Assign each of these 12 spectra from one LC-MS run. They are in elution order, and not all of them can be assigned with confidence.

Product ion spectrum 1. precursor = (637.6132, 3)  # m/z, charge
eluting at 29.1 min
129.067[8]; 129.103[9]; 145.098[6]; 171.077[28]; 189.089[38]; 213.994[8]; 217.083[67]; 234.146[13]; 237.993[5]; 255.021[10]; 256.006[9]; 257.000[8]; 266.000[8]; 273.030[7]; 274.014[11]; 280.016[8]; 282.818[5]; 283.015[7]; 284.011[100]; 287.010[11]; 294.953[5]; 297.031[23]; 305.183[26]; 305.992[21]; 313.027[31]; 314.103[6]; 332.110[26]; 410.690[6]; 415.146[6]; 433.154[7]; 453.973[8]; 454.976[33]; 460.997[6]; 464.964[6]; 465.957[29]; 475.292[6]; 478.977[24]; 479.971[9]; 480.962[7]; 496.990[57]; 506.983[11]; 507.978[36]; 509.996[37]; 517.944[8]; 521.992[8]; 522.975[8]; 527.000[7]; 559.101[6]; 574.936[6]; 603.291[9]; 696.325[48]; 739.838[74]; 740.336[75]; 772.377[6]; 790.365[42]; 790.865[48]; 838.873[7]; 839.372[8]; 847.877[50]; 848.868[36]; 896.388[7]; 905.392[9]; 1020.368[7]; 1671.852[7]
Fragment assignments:
234.146,y2 +SK
305.183,y3 +A
475.292,y5 +AV
603.291,y11²⁺
696.325,y13²⁺ +GE
739.838,y14²⁺ +S
790.365,y15²⁺ +T
847.877,y16²⁺ +D
905.392,y17²⁺ +D
217.083,b2 +TD
332.110,b3 +D
433.154,b4 +T
129.103,y1-H2O
838.873,y16-H2O²⁺
839.372,y16-NH3²⁺
896.388,y17-H2O²⁺
314.103,b3-H2O
415.146,b4-H2O
189.089,a2
740.336,y14²⁺ M+1
790.865,y15²⁺ M+1
Candidate: TDDTSGEDNDEKEAVASK, secure
Organism: Homo sapiens

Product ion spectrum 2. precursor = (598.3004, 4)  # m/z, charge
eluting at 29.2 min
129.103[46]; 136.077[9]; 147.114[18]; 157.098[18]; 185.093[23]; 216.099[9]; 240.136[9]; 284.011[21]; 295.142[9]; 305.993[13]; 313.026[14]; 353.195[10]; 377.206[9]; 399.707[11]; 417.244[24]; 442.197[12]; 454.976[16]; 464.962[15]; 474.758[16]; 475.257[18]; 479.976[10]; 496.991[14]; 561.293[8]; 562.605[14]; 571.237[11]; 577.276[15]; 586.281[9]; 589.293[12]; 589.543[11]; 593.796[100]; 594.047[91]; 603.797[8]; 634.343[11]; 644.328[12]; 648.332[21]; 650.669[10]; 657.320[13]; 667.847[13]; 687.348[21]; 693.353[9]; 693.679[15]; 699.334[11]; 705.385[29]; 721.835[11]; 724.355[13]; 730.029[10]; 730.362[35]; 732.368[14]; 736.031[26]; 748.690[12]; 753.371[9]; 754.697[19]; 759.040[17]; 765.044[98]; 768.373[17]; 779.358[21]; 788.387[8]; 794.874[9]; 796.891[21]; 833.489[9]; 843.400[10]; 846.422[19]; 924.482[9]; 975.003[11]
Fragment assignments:
147.114,y1 +K
377.206,y3 +TE
634.343,y5 +EK
705.385,y6 +A
353.195,y6²⁺
833.489,y7 +K
417.244,y7²⁺
474.758,y8²⁺ +D
603.797,y10²⁺ +EE
667.847,y11²⁺ +K
732.368,y12²⁺ +E
796.891,y13²⁺ +E
846.422,y14²⁺ +V
975.003,y16²⁺ +EK
693.353,y17³⁺ +E
736.031,y18³⁺ +Q
765.044,y19³⁺ +S
185.093,b2 +PS
442.197,b4 +QE
571.237,b5 +E
699.334,b6 +K
399.707,b7²⁺ +V
657.320,b11²⁺
721.835,b12²⁺ +E
779.358,b13²⁺ +D
843.400,b14²⁺ +K
562.605,b14³⁺
586.281,b15³⁺ +A
748.690,b19³⁺
129.103,y1-H2O
788.387,y13-NH3²⁺
295.142,b3-H2O
157.098,a2
593.796,p-H2O⁴⁺
594.047,p-NH3⁴⁺
216.099,internal SQ
475.257,y8²⁺ M+1
Candidate: PSQEEKVEEKEEDKAEKTEK, secure
Organism: Homo sapiens

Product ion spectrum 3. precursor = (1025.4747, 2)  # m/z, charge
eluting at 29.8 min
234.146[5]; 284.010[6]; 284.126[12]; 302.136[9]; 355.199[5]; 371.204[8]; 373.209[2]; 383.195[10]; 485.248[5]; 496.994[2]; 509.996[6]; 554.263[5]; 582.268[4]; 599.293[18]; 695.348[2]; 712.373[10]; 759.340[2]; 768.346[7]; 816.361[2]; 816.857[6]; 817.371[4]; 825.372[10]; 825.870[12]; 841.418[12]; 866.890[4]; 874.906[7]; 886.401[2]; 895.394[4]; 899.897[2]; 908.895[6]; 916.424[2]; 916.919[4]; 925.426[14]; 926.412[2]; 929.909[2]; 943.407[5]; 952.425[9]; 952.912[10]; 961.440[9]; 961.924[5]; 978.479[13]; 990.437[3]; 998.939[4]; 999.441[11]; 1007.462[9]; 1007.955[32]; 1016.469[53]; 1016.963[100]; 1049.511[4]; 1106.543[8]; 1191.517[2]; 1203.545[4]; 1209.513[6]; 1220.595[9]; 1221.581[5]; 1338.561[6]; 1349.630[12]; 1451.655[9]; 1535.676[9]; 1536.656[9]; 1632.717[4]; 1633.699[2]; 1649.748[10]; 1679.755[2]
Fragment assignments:
234.146,y2 +SK
371.204,y3 +H
485.248,y4 +N
599.293,y5 +N
712.373,y6 +I
841.418,y7 +E
978.479,y8 +H
1049.511,y9 +A
1106.543,y10 +G
1220.595,y11 +N
1349.630,y12 +E
1535.676,y14 +GE
768.346,y14²⁺
1649.748,y15 +N
825.372,y15²⁺
874.906,y16²⁺ +V
925.426,y17²⁺ +T
302.136,b3 +EAT
1209.513,b12
1338.561,b13 +E
1451.655,b14 +I
1679.755,b16 +NN
908.895,b17²⁺ +H
952.425,b18²⁺ +S
582.268,y5-NH3
695.348,y6-NH3
961.440,y8-NH3
1203.545,y11-NH3
759.340,y14-H2O²⁺
1632.717,y15-NH3
816.361,y15-H2O²⁺
816.857,y15-NH3²⁺
916.424,y17-H2O²⁺
916.919,y17-NH3²⁺
284.126,b3-H2O
383.195,b4-H2O
554.263,b6-H2O
1191.517,b12-H2O
899.897,b17-H2O²⁺
943.407,b18-H2O²⁺
1016.469,p-H2O²⁺
1016.963,p-NH3²⁺
825.870,y15²⁺ M+1
Candidate: EATVNGEENGAHEINNHSK, secure
Organism: Homo sapiens

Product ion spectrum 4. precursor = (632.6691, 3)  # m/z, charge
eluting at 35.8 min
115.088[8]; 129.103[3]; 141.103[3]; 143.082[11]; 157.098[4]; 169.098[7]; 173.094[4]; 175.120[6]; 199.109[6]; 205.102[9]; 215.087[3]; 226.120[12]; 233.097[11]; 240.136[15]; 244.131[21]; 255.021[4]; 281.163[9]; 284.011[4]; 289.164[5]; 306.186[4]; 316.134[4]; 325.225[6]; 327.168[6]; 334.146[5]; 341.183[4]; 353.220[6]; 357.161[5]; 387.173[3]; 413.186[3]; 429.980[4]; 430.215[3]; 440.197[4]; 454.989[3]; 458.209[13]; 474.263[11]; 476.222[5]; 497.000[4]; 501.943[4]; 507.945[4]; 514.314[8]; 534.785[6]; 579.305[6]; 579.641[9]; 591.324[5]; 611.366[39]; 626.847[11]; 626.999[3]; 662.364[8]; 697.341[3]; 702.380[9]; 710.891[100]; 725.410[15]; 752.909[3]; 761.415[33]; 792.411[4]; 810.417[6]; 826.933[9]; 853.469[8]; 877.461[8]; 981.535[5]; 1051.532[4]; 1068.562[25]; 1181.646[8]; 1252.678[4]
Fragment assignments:
175.120,y1 +R
289.164,y2 +N
514.314,y4 +PK
611.366,y5 +P
306.186,y5²⁺
725.410,y6 +N
853.469,y7 +Q
981.535,y8 +Q
1068.562,y9 +S
534.785,y9²⁺
1181.646,y10 +I
591.324,y10²⁺
1252.678,y11 +A
626.847,y11²⁺
662.364,y12²⁺ +A
710.891,y13²⁺ +P
761.415,y14²⁺ +T
826.933,y15²⁺ +M
877.461,y16²⁺ +T
143.082,b2 +AA
244.131,b3 +T
476.222,b5 +MT
1051.532,y9-NH3
702.380,y13-NH3²⁺
752.909,y14-NH3²⁺
226.120,b3-H2O
357.161,b4-H2O
458.209,b5-H2O
697.341,b8-H2O
810.417,b9-H2O
115.088,a2
141.103,internal PA-CO
169.098,internal PA
173.094,internal AT
199.109,internal TP
205.102,internal TM-CO
215.087,internal TM-H2O
233.097,internal TM
240.136,internal PAA
316.134,internal TMT-H2O
334.146,internal TMT
341.183,internal TPAA
353.220,internal PAAI
Candidate: AATMTPAAISQQNPPKNR, secure
Organism: Homo sapiens

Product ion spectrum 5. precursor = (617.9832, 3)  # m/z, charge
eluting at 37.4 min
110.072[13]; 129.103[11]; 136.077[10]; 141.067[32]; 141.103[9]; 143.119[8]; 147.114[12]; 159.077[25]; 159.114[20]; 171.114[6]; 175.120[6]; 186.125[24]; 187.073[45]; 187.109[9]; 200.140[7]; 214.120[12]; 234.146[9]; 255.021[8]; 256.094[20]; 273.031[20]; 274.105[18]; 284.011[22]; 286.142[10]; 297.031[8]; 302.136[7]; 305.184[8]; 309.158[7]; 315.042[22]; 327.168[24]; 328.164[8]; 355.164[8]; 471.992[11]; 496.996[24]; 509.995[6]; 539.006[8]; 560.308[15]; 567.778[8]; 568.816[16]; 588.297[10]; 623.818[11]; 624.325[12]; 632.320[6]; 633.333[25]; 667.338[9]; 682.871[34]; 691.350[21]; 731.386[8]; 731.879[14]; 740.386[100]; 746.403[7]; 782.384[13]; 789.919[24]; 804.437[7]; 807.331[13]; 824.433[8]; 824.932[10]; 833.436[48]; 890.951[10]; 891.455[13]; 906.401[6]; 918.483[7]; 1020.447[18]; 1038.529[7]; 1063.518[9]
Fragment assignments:
147.114,y1 +K
234.146,y2 +S
305.184,y3 +A
782.384,y7
568.816,y10²⁺ +VRV
633.333,y11²⁺ +E
682.871,y12²⁺ +V
740.386,y13²⁺ +D
789.919,y14²⁺ +V
833.436,y15²⁺ +S
890.951,y16²⁺ +D
187.073,b2 +AD
274.105,b3 +S
129.103,y1-H2O
560.308,y10-NH3²⁺
731.386,y13-H2O²⁺
731.879,y13-NH3²⁺
824.433,y15-H2O²⁺
256.094,b3-H2O
355.164,b4-H2O
159.077,a2
159.114,internal SV-CO
187.109,internal SV
302.136,internal DSV
110.072,H immonium
824.932,y15-H2O²⁺ M+1
891.455,y16²⁺ M+1
Candidate: ADSVDVEVRVPENHASK, secure
Organism: Homo sapiens

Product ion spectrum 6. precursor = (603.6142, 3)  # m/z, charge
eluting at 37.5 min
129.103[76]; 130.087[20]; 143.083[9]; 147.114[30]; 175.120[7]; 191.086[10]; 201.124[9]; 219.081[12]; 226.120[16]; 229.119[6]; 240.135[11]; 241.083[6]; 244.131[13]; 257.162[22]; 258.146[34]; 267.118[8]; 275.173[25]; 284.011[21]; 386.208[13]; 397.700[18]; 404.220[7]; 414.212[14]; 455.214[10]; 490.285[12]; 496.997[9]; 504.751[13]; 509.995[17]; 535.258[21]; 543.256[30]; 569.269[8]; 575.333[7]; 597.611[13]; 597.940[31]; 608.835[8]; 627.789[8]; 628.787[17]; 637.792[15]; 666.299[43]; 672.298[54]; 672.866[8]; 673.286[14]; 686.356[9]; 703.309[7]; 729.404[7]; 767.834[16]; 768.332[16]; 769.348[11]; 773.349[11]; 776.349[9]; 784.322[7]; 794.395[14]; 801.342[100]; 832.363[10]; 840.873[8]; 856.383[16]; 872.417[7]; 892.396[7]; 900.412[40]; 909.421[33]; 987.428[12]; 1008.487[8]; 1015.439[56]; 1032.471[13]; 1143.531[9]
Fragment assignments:
147.114,y1 +K
275.173,y2 +Q
404.220,y3 +E
535.258,y4 +M
666.299,y5 +M
794.395,y6 +K
397.700,y6²⁺
909.421,y7 +D
455.214,y7²⁺
1008.487,y8 +V
504.751,y8²⁺
569.269,y9²⁺ +E
414.212,b3 +RQE
543.256,b4 +E
672.298,b5 +E
801.342,b6 +E
900.412,b7 +V
1015.439,b8 +D
1143.531,b9 +K
637.792,b10²⁺ +M
703.309,b11²⁺ +M
767.834,b12²⁺ +E
129.103,y1-H2O
130.087,y1-NH3
257.162,y2-H2O
258.146,y2-NH3
386.208,y3-H2O
892.396,y7-NH3
784.322,b6-NH3
628.787,b10-H2O²⁺
773.349,a6
872.417,a7
597.611,p-H2O³⁺
597.940,p-NH3³⁺
201.124,internal EV-CO
229.119,internal EV
244.131,internal DK
768.332,b12²⁺ M+1
Candidate: RQEEEEVDKMMEQK, secure
Organism: Homo sapiens

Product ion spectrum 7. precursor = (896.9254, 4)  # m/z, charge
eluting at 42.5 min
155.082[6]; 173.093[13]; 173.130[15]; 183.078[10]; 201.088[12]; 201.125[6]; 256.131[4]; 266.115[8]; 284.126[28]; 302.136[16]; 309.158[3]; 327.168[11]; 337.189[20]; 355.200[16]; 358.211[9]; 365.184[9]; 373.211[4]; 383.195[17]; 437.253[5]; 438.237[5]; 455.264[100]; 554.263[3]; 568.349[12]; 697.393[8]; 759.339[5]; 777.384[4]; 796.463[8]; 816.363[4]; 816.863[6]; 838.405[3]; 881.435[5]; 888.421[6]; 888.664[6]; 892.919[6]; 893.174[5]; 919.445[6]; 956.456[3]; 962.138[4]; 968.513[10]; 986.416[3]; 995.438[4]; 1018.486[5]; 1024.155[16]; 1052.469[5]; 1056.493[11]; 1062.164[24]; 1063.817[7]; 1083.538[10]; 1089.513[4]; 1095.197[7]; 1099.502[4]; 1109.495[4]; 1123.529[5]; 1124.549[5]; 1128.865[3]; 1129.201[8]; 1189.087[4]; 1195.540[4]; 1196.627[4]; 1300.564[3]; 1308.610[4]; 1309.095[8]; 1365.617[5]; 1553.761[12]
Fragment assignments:
358.211,y3 +PNK
455.264,y4 +P
568.349,y5 +I
697.393,y6 +E
796.463,y7 +V
968.513,y9 +GD
1083.538,y10 +D
1196.627,y11 +I
1553.761,y14 +PME
777.384,y14²⁺
962.138,y26³⁺
1024.155,y28³⁺ +GE
1062.164,y29³⁺ +N
1095.197,y30³⁺ +V
1128.865,y31³⁺ +T
201.088,b2 +EA
302.136,b3 +T
1309.095,b24²⁺
437.253,y4-H2O
438.237,y4-NH3
183.078,b2-H2O
284.126,b3-H2O
383.195,b4-H2O
554.263,b6-H2O
173.093,a2
173.130,internal TV-CO
201.125,internal TV
309.158,internal PPN
1129.201,y31³⁺ M+1
Candidate: EATVNGEENGAHEINNHSKPMEIDGDVEIPPNK, probable
Organism: Homo sapiens

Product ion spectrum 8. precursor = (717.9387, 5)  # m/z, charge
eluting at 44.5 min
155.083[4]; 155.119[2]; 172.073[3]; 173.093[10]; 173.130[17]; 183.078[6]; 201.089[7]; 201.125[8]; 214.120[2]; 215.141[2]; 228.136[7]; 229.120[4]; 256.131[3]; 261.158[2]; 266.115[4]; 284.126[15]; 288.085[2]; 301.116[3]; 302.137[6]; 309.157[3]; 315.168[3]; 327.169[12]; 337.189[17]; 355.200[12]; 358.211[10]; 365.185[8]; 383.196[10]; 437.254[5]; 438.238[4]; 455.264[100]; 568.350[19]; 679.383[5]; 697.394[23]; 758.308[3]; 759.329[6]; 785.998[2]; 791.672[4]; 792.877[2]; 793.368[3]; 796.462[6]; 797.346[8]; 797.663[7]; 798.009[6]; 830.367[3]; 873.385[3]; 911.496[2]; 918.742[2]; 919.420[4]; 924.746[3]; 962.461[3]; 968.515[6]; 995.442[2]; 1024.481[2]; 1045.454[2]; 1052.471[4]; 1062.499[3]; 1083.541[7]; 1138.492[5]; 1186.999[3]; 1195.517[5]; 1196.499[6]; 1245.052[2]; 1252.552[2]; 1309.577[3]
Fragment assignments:
261.158,y2 +NK
358.211,y3 +P
455.264,y4 +P
228.136,y4²⁺
568.350,y5 +I
697.394,y6 +E
796.462,y7 +V
911.496,y8 +D
968.515,y9 +G
1083.541,y10 +D
962.461,y26³⁺
1024.481,y28³⁺ +GE
1062.499,y29³⁺ +N
201.089,b2 +EA
302.137,b3 +T
830.367,b8
1195.517,b22²⁺
797.346,b22³⁺
1309.577,b24²⁺ +ID
873.385,b24³⁺
437.254,y4-H2O
438.238,y4-NH3
679.383,y6-H2O
183.078,b2-H2O
284.126,b3-H2O
383.196,b4-H2O
173.093,a2
172.073,internal NG
173.130,internal TV-CO
201.125,internal TV
214.120,internal VN
229.120,internal ID
288.085,internal DGD
301.116,internal NGE
309.157,internal PPN
315.168,internal TVN
Candidate: EATVNGEEN[+0.9840]GAHEINNHSKPMEIDGDVEIPPNK, uncertain / EATVN[+0.9840]GEENGAHEINNHSKPMEIDGDVEIPPNK, outside chance / EATVNGEENGAHEIN[+0.9840]NHSKPMEIDGDVEIPPNK, outside chance / EATVNGEENGAHEINN[+0.9840]HSKPMEIDGDVEIPPNK, outside chance
Organism: Homo sapiens

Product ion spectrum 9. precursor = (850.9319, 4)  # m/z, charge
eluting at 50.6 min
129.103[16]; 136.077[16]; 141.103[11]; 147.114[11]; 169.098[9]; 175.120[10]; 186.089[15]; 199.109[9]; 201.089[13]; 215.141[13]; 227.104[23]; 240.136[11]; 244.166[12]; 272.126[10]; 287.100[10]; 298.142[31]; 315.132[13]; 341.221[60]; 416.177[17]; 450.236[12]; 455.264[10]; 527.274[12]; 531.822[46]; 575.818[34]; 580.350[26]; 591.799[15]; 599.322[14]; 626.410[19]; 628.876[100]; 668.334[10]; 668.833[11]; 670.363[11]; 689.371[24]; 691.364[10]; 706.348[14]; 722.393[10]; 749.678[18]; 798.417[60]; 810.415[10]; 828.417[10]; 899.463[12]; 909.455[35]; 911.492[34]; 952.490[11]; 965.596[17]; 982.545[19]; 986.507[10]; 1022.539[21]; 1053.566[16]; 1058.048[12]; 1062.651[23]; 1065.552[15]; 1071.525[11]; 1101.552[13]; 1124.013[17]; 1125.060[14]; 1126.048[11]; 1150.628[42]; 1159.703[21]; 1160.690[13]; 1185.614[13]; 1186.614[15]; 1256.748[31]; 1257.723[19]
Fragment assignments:
147.114,y1 +K
244.166,y2 +P
341.221,y3 +P
455.264,y4 +N
798.417,y7 +SQQ
911.492,y8 +I
982.545,y9 +A
1053.566,y10 +A
1150.628,y11 +P
575.818,y11²⁺
986.507,y19²⁺
1065.552,y21²⁺ +SA
215.141,b2 +LT
599.322,b5 +QQQ
670.363,b6 +A
828.417,b8 +SA
899.463,b9 +A
1126.048,b23²⁺
129.103,y1-H2O
810.415,b8-H2O
952.490,b10-H2O
240.136,internal PAA
Candidate: LTQQQASAAATEASAMAKAATM[+15.9949]TPAAISQQNPPK, uncertain / LTQQQASAAATEASAM[+15.9949]AKAATMTPAAISQQNPPK, uncertain
Organism: Homo sapiens

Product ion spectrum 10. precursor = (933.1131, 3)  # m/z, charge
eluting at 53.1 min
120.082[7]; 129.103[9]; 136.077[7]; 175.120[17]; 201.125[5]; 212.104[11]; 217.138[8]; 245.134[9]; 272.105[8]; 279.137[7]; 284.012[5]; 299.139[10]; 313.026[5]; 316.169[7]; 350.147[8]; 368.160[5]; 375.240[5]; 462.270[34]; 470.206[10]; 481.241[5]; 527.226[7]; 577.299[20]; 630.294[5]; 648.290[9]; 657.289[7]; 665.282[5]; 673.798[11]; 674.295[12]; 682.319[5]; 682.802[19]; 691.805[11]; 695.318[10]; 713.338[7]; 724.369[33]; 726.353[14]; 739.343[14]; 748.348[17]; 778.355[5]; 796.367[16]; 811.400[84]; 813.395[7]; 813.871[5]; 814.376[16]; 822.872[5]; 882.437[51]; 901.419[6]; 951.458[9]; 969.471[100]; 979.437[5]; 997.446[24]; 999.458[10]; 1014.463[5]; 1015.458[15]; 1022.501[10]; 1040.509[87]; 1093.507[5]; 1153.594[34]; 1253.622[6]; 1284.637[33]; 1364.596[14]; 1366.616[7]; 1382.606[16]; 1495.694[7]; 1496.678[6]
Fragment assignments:
175.120,y1 +R
375.240,y3 +TV
462.270,y4 +S
577.299,y5 +D
724.369,y6 +F
811.400,y7 +S
882.437,y8 +A
969.471,y9 +S
1040.509,y10 +A
1153.594,y11 +L
1284.637,y12 +M
713.338,b7
814.376,b8 +T
901.419,b9 +S
1015.458,b10 +N
951.458,y9-H2O
1022.501,y10-H2O
272.105,b2-H2O
470.206,b4-H2O
527.226,b5-H2O
695.318,b7-H2O
796.367,b8-H2O
997.446,b10-H2O
1382.606,b14-H2O
1495.694,b15-H2O
1496.678,b15-NH3
201.125,internal SI
212.104,internal NP
217.138,internal IM-CO
245.134,internal IM
299.139,internal SNP
316.169,internal MLA
630.294,internal PNSSIM
120.082,F immonium
Candidate: W[+15.9949]SPTGPATSNPNSSIMLASASFDSTVR, probable
Organism: Homo sapiens

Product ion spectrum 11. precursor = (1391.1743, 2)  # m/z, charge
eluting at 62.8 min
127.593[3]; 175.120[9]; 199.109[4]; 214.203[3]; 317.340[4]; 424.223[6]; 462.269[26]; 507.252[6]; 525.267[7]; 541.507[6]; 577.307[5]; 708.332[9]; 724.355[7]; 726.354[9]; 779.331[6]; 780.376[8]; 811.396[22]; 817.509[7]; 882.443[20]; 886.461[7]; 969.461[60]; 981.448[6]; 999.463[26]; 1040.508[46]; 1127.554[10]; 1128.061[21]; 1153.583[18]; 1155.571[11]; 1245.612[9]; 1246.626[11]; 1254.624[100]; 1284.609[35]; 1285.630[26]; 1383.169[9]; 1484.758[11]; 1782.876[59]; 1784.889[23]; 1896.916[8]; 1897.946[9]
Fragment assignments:
175.120,y1 +R
462.269,y4 +STV
724.355,y6 +FD
811.396,y7 +S
882.443,y8 +A
969.461,y9 +S
1040.508,y10 +A
1153.583,y11 +L
1284.609,y12 +M
1484.758,y14 +SI
1782.876,y17 +PNS
1896.916,y18 +N
1155.571,y23²⁺
1254.624,y25²⁺ +PT
999.463,b10
1245.612,y25-H2O²⁺
780.376,b8-H2O
981.448,b10-H2O
199.109,internal PT
424.223,internal PTGPA
525.267,internal PTGPAT
Candidate: WSPTGPATSNPNSSIMLASASFDSTVR, secure
Organism: Homo sapiens

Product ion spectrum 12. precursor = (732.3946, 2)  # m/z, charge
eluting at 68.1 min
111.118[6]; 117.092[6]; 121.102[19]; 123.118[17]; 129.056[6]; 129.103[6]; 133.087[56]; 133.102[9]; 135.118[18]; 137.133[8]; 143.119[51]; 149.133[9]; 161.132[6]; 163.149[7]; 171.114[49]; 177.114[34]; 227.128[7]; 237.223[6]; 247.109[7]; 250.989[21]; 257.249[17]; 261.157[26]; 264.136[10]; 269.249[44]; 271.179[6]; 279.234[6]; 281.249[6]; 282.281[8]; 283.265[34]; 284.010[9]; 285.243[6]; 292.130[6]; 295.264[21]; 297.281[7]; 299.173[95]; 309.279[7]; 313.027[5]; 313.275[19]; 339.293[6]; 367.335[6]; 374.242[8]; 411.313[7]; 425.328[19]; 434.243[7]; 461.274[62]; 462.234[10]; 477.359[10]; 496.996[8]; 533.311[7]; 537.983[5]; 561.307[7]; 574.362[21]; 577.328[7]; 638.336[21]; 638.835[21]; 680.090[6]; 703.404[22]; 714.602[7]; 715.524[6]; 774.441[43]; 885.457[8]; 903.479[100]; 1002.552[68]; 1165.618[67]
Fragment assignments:
261.157,y2 +NK
374.242,y3 +I
461.274,y4 +S
574.362,y5 +I
703.404,y6 +E
774.441,y7 +A
903.479,y8 +E
1002.552,y9 +V
1165.618,y10 +Y
171.114,b2 +GL
299.173,b3 +Q
462.234,b4 +Y
561.307,b5 +V
129.103,y1-H2O
638.336,y11-H2O²⁺
638.835,y11-NH3²⁺
143.119,a2
271.179,a3
434.243,a4
533.311,a5
264.136,internal QY-CO
292.130,internal QY
Candidate: GLQYVEAEISINK, secure
Organism: Homo sapiens

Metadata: Sampled organism(s): Homo sapiens. Proteolytic enzyme: trypsin. Ions fragmented via HCD.